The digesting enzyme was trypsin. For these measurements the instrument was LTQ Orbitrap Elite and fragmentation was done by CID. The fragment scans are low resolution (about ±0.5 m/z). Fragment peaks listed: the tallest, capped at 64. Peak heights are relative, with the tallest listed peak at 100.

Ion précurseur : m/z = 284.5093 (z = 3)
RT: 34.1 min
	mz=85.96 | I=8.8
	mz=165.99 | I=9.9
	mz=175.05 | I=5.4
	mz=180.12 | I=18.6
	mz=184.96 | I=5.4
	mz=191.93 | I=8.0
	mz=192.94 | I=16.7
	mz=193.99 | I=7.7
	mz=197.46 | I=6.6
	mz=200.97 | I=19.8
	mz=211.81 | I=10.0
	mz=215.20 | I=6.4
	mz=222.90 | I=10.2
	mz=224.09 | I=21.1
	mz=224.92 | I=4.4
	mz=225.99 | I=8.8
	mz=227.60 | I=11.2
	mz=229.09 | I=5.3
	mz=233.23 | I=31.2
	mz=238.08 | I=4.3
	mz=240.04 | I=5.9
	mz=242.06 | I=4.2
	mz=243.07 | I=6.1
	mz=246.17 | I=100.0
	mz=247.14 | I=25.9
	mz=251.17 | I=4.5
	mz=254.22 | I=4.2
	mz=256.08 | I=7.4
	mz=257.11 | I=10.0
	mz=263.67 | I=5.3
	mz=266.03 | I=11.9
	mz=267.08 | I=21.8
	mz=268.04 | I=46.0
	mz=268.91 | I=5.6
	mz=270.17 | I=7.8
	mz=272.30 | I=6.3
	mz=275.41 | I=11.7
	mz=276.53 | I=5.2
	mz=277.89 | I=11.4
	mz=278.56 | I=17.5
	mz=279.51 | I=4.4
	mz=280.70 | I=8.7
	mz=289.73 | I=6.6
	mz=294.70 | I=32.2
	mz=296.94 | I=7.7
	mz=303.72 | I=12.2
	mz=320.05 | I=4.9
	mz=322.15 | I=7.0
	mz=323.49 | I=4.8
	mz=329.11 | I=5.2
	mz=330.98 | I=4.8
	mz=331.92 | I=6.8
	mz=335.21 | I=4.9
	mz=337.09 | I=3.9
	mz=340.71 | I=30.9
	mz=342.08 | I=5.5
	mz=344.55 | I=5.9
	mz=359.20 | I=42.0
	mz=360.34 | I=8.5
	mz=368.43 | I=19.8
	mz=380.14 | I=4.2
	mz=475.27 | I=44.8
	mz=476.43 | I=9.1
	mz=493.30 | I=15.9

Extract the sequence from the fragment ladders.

For precursor m/z 284.5093 and charge 3+: neutral mass 850.506 Da.

y ladder, read from the C-terminal end, beginning with water plus a proton (19.018):
y1 175.05: +156.03 = R
y2 246.17: +71.12 = A
y3 359.20: +113.03 = L/I
What is left from the last y ion to MH+: 492.31 = residues left unassigned

b series from the N-terminal end, starting value H+ (1.007):
b2 267.08: +266.07 = tentatively C + Y, or E + H, order unknown
b3 380.14: +113.06 = L/I
b4 493.30: +113.16 = L/I
Mass difference, last b ion to MH+ minus H2O: 340.20 = residues left unassigned

The steps fix [266.07 Da]LLLAR, where a mass stands for residues that they leave open. Mass does not tell L from I, so L stands for either.

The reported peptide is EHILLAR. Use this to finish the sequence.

- EH: calculated 266.102, observed 266.07
The whole peptide comes to 850.502 Da, against 850.506 measured.

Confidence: confident
Peak identities: y2 at 246.17, y3 at 359.20, b5-H2O²⁺ at 294.70, b2 at 267.08, y3²⁺ at 180.12, precursor-H2O³⁺ at 278.56, b4 at 493.30, b5²⁺ at 303.72, immonium L/I at 85.96, y3 iso1 at 360.34, y1 at 175.05, b3 at 380.14